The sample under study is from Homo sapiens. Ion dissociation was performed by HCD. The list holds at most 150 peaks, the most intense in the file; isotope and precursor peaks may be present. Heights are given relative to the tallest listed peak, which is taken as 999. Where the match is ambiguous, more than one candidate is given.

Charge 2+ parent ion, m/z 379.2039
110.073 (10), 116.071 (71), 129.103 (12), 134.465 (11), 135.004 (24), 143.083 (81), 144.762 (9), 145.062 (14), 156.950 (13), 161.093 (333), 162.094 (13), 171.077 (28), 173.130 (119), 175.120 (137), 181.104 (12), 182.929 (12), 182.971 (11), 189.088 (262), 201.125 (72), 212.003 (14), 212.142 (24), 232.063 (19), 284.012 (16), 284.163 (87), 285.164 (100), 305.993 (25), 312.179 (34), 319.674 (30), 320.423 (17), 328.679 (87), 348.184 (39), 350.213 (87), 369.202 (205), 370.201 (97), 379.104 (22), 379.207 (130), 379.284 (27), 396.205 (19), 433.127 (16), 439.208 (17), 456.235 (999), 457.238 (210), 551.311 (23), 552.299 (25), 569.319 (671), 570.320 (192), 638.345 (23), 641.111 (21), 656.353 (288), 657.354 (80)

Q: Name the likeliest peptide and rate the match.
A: TSLSGHR - very high, 99%

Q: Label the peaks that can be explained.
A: Imm-H 110.073 | internal SG 145.062 | a2 161.093 | a2 13C 162.094 | b2-H2O 171.077 | internal SL-CO 173.130 | y1 175.120 | b2 189.088 | internal SL 201.125 | b3-H2O 284.163 | y5^2+ 285.164 | y2 312.179 | y6-H2O^2+ 319.674 | y6^2+ 328.679 | y3 369.202 | precursor-H2O^2+ 370.201 | precursor^2+ 379.207 | y4-NH3 439.208 | y4 456.235 | y4 13C 457.238 | y5-H2O 551.311 | y5 569.319 | y5 13C 570.320 | y6-H2O 638.345 | y6 656.353 | y6 13C 657.354